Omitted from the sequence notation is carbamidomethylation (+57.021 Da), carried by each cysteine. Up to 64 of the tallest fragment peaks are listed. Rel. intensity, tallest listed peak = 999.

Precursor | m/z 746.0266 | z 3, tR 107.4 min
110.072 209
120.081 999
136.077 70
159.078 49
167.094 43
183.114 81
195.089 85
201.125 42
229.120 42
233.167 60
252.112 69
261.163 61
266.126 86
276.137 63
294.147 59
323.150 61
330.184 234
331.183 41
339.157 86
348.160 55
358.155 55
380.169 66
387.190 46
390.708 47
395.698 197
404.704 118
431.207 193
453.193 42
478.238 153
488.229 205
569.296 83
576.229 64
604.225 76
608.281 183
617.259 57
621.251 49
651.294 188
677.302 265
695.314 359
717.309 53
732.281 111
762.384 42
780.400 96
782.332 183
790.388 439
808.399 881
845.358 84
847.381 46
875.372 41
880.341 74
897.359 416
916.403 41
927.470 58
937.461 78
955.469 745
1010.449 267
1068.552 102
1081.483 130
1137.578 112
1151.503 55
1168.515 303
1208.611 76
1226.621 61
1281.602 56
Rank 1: HNQVESIFLSAIDMYGHQF
Match confidence: secure, 99%
Modifications: none | Molecular formula: C101H146N26O30S | Calculated mass: 2235.0419 Da | Intensity explained: 89% | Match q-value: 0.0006 | Order not fixed by the main ion series: H1-N2, V4-E5, Q18-F19
What each peak is: 294.147 y2, 431.207 y3, 488.229 y4, 651.294 y5, 782.332 y6, 897.359 y7, 1010.449 y8, 1081.483 y9, 1168.515 y10, 1281.602 y11, 252.112 b2, 380.169 b3, 608.281 b5, 695.314 b6, 348.160 b6++, 808.399 b7, 404.704 b7++, 955.469 b8, 478.238 b8++, 1068.552 b9, 1226.621 b11, 276.137 y2-H2O, 880.341 y7-NH3, 677.302 b6-H2O, 339.157 b6-H2O++, 790.388 b7-H2O, 395.698 b7-H2O++, 937.461 b8-H2O, 1137.578 b10-H2O, 569.296 b10-H2O++, 1208.611 b11-H2O, 780.400 a7, 927.470 a8, 159.078 int SA, 167.094 int GH-CO, 183.114 int SI-H2O, 195.089 int GH, 201.125 int SI, 229.120 int VE, 233.167 int IF-CO, 261.163 int IF, 266.126 int HQ, 323.150 int GHQ, 358.155 int YGH, 387.190 int SAID, 110.072 H immonium, 120.081 F immonium, 136.077 Y immonium

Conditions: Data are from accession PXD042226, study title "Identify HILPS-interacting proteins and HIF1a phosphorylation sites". Sample species: Homo sapiens. Sample conditions: material: RNA pull-down eluate; treatment: bait: biotinylated antisense HILPS RNA (control). Digest: trypsin. Precursors were fragmented using HCD; instrument: Q Exactive.